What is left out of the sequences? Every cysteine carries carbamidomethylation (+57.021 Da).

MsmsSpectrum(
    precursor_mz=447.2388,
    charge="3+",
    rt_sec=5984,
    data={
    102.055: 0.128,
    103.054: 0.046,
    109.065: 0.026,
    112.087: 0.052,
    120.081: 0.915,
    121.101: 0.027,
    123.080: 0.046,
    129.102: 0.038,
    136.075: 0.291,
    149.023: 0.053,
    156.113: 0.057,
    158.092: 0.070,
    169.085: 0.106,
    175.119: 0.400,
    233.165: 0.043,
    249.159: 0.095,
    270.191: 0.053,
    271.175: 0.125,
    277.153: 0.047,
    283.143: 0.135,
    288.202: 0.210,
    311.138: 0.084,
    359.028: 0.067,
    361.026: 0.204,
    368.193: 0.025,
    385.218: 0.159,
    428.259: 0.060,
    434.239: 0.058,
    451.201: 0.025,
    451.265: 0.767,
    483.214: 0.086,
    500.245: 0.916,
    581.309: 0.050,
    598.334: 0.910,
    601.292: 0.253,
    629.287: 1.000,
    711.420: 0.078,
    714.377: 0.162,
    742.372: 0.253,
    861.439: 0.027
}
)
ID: RLDDELFYLR (very strong)
Elemental formula: C61H94N16O18
Calculated mass: 1338.6932 Da
Precursor error: +1.0 ppm
Intensity explained: 90%
Bond coverage: 8 of 9
Organism: Mytilus edulis
Neutral mass: 1338.695 Da
Residues whose order the peaks leave open: R1-L2
Ions assigned: 102.055 [imm. E]; 112.087 [imm. R-NH3]; 120.081 [imm. F]; 136.075 [imm. Y]; 158.092 [y1-NH3]; 175.119 [y1]; 249.159 [int(YL-CO)]; 270.191 [b2]; 271.175 [y2-NH3]; 277.153 [int(YL)]; 283.143 [int(FY-CO)]; 288.202 [y2]; 311.138 [int(FY)]; 368.193 [b3-NH3]; 385.218 [b3]; 434.239 [y3-NH3]; 451.265 [y3]; 483.214 [b4-NH3]; 500.245 [b4]; 581.309 [y4-NH3]; 598.334 [y4]; 601.292 [a5]; 629.287 [b5]; 711.420 [y5]; 714.377 [a6]; 742.372 [b6]

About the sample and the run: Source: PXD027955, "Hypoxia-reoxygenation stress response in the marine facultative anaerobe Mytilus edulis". The sample under study is from Mytilus edulis. The sample: material: digestive gland mitochondria; extract: phosphoprotein enrichment; treatment: normoxic control. Protease for the digest: trypsin. Measured on Q Exactive.